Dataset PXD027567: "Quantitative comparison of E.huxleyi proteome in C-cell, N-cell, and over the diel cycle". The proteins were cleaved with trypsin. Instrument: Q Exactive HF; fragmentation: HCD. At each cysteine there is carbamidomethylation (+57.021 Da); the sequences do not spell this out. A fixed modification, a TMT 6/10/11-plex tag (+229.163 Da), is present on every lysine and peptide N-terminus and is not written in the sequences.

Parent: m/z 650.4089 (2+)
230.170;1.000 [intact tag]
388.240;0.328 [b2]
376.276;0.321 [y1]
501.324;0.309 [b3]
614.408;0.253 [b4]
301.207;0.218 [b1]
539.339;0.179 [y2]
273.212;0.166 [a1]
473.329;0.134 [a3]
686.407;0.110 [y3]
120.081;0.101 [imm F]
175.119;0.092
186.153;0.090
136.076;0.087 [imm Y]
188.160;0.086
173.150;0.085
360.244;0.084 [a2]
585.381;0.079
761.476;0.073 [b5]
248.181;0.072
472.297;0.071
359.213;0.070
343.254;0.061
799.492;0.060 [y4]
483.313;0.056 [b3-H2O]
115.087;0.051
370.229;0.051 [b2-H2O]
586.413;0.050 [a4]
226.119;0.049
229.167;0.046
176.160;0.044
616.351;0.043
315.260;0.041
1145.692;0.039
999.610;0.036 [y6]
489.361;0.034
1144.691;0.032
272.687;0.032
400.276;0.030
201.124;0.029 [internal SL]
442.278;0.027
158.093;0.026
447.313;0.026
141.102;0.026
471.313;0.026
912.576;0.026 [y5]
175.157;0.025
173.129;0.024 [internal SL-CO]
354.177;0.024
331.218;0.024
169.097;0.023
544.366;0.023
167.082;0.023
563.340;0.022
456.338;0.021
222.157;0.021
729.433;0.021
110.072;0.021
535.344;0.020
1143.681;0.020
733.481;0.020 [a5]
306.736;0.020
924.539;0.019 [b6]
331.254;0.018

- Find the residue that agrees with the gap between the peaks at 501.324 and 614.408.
  The difference is 113.084, which corresponds to leucine or isoleucine (L/I), residue mass 113.084.

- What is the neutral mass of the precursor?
  Subtract 1.00728 from the m/z and multiply the result by 2: 1298.803 Da.

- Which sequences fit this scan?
  ASLLFYK, 99%

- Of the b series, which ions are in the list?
  b1, b2, b3, b4, b5 and b6.

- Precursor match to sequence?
  Theoretical m/z 650.4075; mass error +2.2 ppm.

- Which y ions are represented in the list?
  y1, y2, y3, y4, y5 and y6.

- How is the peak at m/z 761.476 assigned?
  m/z 761.476: b5, the first 5 residues (ASLLF), charge 1+.